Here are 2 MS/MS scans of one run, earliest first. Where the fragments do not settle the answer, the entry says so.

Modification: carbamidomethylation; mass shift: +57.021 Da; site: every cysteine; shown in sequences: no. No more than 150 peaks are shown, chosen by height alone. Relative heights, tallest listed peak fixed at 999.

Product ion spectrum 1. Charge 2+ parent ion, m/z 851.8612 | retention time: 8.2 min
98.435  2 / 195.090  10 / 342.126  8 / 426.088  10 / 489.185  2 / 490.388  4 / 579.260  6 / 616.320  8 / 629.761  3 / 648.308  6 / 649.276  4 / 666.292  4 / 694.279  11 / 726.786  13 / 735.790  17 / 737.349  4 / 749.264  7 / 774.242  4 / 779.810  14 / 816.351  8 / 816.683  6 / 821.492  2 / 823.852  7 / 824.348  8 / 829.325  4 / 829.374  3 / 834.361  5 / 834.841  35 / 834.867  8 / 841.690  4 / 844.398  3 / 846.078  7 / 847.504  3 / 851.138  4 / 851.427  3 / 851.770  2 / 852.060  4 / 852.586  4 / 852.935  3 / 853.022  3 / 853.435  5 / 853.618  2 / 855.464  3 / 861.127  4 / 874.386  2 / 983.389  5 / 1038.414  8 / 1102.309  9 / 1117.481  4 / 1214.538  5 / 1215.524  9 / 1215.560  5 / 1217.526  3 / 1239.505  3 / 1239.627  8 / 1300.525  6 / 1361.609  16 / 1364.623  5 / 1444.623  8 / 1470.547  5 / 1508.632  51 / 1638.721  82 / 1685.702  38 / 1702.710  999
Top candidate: GHM[Oxidation]FPNEHASDTESK
Est. probability: 0.60
Observed mass: 1701.708 Da
Peak annotations:
mz,ion
195.090,b2
342.126,b3
489.185,b4
579.260,y5
649.276,y6-17
666.292,y6
726.786,b13-17^2+
829.325,b7
874.386,y8
1117.481,y10
1214.538,y11
1239.505,b11
1361.609,y12
1508.632,y13
1702.710,precursor

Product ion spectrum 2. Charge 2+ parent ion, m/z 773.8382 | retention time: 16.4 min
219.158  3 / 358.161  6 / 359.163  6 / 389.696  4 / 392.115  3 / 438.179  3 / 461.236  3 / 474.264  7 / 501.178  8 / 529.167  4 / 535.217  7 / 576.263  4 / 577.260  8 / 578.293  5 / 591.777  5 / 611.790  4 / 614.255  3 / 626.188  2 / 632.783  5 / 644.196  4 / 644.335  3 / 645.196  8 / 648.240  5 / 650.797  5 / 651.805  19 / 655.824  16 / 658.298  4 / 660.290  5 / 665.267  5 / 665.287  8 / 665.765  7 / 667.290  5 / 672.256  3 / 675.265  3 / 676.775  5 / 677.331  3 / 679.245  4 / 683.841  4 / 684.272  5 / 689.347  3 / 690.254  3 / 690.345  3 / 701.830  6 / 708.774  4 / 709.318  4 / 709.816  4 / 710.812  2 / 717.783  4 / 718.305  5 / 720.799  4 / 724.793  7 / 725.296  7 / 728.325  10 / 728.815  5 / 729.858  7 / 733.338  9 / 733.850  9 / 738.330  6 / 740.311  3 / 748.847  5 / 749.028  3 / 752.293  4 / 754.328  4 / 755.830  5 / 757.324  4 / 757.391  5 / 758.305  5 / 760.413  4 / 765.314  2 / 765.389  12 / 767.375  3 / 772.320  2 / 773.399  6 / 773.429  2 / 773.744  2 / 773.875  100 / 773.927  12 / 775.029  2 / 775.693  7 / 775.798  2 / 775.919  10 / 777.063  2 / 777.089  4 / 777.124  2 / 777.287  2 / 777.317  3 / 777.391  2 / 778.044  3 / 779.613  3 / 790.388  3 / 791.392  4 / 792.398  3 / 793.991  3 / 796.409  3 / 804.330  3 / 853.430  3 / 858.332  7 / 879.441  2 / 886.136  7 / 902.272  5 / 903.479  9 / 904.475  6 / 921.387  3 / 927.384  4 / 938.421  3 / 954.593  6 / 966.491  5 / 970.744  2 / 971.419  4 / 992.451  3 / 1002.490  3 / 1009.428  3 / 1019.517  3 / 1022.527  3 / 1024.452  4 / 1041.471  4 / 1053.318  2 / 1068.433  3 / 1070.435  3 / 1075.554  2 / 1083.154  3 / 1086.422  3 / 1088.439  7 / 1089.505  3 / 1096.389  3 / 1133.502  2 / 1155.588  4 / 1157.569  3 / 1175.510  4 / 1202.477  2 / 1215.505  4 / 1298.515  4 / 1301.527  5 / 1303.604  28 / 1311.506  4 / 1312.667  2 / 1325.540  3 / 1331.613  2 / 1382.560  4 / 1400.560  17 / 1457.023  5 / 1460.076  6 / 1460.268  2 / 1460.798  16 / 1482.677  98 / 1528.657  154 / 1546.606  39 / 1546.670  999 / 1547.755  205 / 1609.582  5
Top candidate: EDM[Oxidation]HDLTLDENAK
Est. probability: 0.60
Observed mass: 1545.662 Da
Peak annotations:
mz,ion
392.115,b3
461.236,y4
501.178,a4
529.167,b4
576.263,y5
578.293,y10^2+
626.188,b5-18
644.196,b5
651.805,y11^2+
665.267,b11^2+
665.765,b11^2+ 13C
689.347,y6
709.318,y12^2+
709.816,y12^2+ 13C
765.314,precursor-17^2+
790.388,y7
858.332,b7
903.479,y8
971.419,b8
1068.433,b9-18
1086.422,b9
1215.505,b10
1311.506,b11-18
1382.560,b12-18
1400.560,b12
1546.670,precursor

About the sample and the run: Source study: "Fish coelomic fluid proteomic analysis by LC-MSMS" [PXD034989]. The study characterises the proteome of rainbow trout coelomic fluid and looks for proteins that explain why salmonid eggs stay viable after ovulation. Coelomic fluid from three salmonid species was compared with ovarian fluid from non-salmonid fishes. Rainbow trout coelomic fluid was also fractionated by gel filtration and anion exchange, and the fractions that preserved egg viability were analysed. Sample details: organism: Oncorhynchus mykiss. Enzyme used for proteolysis: trypsin. Instrument for these spectra: timsTOF Pro.